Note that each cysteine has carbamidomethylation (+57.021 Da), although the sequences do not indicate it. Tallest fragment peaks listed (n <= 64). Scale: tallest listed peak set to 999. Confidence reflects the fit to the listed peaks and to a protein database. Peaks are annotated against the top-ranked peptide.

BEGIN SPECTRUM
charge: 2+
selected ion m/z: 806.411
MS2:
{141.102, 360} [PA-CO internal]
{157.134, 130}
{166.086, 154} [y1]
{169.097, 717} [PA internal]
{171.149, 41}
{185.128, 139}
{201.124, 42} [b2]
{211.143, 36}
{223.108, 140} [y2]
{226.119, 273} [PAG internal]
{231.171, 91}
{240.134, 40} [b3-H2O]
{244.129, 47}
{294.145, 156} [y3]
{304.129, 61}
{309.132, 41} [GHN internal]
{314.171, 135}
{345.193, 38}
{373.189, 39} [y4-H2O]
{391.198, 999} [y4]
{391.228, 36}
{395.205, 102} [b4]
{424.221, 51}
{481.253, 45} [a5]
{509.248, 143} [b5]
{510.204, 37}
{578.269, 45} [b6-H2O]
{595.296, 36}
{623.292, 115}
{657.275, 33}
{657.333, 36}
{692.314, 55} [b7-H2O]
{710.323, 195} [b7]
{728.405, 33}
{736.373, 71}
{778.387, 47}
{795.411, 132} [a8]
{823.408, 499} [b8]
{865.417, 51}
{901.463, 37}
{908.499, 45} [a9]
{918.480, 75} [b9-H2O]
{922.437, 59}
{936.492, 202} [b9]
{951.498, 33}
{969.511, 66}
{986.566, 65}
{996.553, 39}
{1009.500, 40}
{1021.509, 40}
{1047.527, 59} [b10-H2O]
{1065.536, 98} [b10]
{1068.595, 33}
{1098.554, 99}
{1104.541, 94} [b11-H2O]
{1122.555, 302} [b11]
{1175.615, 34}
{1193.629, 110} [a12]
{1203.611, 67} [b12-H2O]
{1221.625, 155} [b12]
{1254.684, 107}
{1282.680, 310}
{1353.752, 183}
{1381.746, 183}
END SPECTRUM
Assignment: TVGHNSNLIEGVPAGF
Confidence: firm, 99%
Close rivals: none
Modifications: none; Elemental formula: C71H110N20O23; Calculated mass: 1610.8053 Da; Explained intensity: 68%; Protein match: Zinc finger protein 830 (sel-13, Q22139); Precursor neutral mass: 1610.807 Da; Order not fixed by the main ion series: T1-V2, G3-H4, S6-N7

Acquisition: Material from Caenorhabditis elegans was analysed. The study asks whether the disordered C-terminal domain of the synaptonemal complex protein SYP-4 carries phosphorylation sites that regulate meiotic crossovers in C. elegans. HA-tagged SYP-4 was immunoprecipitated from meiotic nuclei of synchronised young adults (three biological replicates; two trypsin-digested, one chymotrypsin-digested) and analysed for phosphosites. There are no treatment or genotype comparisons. Experimental condition: strain: syp-4::ha(ie29); gfp::cosa-1(meIs8); genotype: HA-tagged SYP-4, GFP-tagged COSA-1; material: meiotic nuclei from germline; time: young adult (48 hours after L1); medium: peptone-enriched nematode growth medium with E. coli OP50; treatment: bait: anti-HA antibody (SYP-4::HA); extract: anti-HA immunoprecipitation, in-gel digestion. Protein digestion was performed with chymotrypsin.